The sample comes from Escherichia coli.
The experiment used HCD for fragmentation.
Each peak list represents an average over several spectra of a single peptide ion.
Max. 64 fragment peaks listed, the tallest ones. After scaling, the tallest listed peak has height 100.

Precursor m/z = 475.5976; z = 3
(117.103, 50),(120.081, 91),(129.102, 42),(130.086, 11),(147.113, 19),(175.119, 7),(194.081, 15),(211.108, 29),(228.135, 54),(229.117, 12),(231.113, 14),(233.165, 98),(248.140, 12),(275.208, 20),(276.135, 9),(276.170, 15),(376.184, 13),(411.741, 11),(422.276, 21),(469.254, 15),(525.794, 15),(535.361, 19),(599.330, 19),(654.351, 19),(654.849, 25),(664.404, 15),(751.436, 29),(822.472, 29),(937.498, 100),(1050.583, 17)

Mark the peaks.
147.113 y1 +K, 275.208 y2 +K, 422.276 y3 +F, 535.361 y4 +L, 664.404 y5 +E, 751.436 y6 +S, 822.472 y7 +A, 411.741 y7(2+), 937.498 y8 +D, 469.254 y8(2+), 1050.583 y9 +I, 525.794 y9(2+), 599.330 y10(2+) +F, 228.135 b2 +VQ, 129.102 y1-18, 130.086 y1-17, 654.351 y11-18(2+), 654.849 y11-17(2+), 211.108 b2-17, 229.117 int(ID), 248.140 int(QF-28), 276.135 int(QF), 276.170 int(FK), 376.184 int(FID), 120.081 immonium F

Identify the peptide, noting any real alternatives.
VQFIDASELFKK (prob. 0.99)

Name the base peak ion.
m/z 937.498 = y8; the last 8 residues (DASELFKK), charge 1+.

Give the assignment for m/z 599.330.
m/z 599.330 represents y10(2+), namely the last 10 residues (FIDASELFKK), charge 2+.